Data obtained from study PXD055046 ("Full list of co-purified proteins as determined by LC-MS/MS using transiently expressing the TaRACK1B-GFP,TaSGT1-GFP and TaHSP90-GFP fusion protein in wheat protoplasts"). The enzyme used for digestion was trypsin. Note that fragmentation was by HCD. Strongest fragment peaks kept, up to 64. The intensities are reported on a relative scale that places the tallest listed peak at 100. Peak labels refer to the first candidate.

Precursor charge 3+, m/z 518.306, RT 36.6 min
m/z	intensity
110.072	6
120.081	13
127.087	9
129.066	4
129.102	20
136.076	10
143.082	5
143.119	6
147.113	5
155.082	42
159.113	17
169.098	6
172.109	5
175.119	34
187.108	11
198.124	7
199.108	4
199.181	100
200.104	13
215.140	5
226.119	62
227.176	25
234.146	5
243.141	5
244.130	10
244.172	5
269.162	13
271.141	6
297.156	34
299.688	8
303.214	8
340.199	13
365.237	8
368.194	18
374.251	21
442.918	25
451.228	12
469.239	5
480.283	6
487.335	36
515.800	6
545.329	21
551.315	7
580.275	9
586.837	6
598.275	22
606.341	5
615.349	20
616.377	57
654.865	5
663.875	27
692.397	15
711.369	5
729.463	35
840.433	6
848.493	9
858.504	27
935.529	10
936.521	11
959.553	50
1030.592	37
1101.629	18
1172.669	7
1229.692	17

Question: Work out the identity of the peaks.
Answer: y1 +R at 175.119, y2 +K at 303.214, y3 +A at 374.251, y4 +L at 487.335, y4++ at 244.172, y5 +E at 616.377, y6 +I at 729.463, y6++ at 365.237, y7 +E at 858.504, y8 +T at 959.553, y8++ at 480.283, y9 +A at 1030.592, y9++ at 515.800, y10 +A at 1101.629, y10++ at 551.315, y11 +A at 1172.669, y11++ at 586.837, y12 +G at 1229.692, y12++ at 615.349, y13++ +P at 663.875, y13+++ at 442.918, b2 +II at 227.176, y5-H2O++ at 299.688, y12-H2O++ at 606.341, y13-H2O++ at 654.865, a2 at 199.181, internal-PG-CO at 127.087, internal-GA at 129.066, internal-AA at 143.082, internal-PG at 155.082, internal-GAA at 200.104, internal-PGA at 226.119, internal-GAAA at 271.141, internal-PGAA at 297.156, internal-PGAAA at 368.194, internal-PGAAAT at 469.239

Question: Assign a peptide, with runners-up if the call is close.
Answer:
* IIPGAAATEIELAKR - 99%
Apparently also in the isolation window: VSGVFPTISK, charge 2, m/z 517.80; its peaks: y1 at 147.113, b2 at 187.108, y2 at 234.146, b3 at 244.130, y5 at 545.329, y6 at 692.397, y8 at 848.493